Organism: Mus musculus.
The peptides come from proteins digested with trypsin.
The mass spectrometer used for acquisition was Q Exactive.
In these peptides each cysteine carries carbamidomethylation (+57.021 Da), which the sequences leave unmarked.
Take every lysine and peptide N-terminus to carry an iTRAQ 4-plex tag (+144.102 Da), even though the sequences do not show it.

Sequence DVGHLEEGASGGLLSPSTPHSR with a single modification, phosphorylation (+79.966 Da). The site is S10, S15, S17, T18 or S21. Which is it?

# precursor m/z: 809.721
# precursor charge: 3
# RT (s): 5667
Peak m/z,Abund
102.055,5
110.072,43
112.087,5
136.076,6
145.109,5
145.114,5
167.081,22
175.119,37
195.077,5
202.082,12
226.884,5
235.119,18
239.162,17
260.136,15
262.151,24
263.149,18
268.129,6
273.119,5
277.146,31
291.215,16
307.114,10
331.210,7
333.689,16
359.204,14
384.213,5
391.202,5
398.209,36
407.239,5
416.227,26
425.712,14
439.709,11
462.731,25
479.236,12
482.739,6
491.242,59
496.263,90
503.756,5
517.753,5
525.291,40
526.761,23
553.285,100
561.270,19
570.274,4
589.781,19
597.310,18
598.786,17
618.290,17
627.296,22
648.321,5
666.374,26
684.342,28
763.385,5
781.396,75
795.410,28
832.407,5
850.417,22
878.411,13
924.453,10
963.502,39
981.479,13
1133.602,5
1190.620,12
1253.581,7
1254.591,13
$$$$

DVGHLEEGASGGLLS[Phospho]PSTPHSR, with S15 as the site. The ions y7++ at 391.202, y6 at 684.342 and y7 at 781.396 fit S15 and not S17. S15, not T18, is consistent with y5 at 597.310, y6 at 684.342 and y7 at 781.396. Compatible with b11++ at 598.786, b12++ at 627.296 and b12 at 1253.581: S15. Not compatible: S10.

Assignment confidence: 99%
Marked peaks: 102.055 -> immonium E, 110.072 -> immonium H, 112.087 -> immonium R-NH3, 145.109 -> tag ion, 175.119 -> y1, 202.082 -> int. SGG, 235.119 -> int. PH, 260.136 -> b1, 262.151 -> y2, 273.119 -> int. GASG, 277.146 -> b4++, 331.210 -> a2, 333.689 -> b5++, 359.204 -> b2, 391.202 -> y7++, 398.209 -> b6++, 407.239 -> int. VGHL, 416.227 -> b3, 425.712 -> y8-H3PO4++, 462.731 -> b7++, 479.236 -> y4-NH3, 491.242 -> b8++, 496.263 -> y4, 517.753 -> b9-H2O++, 525.291 -> a4, 526.761 -> b9++, 553.285 -> b4, 561.270 -> b10-H2O++, 570.274 -> b10++, 589.781 -> b11-H2O++, 597.310 -> y5, 598.786 -> b11++, 618.290 -> b12-H2O++, 627.296 -> b12++, 666.374 -> b5, 684.342 -> y6, 763.385 -> y7-H2O, 781.396 -> y7, 795.410 -> b6, 832.407 -> y17-H3PO4++, 850.417 -> y8-H3PO4, 924.453 -> b7, 963.502 -> y9-H3PO4, 981.479 -> b8, 1133.602 -> y11-H3PO4, 1190.620 -> y12-H3PO4, 1253.581 -> b12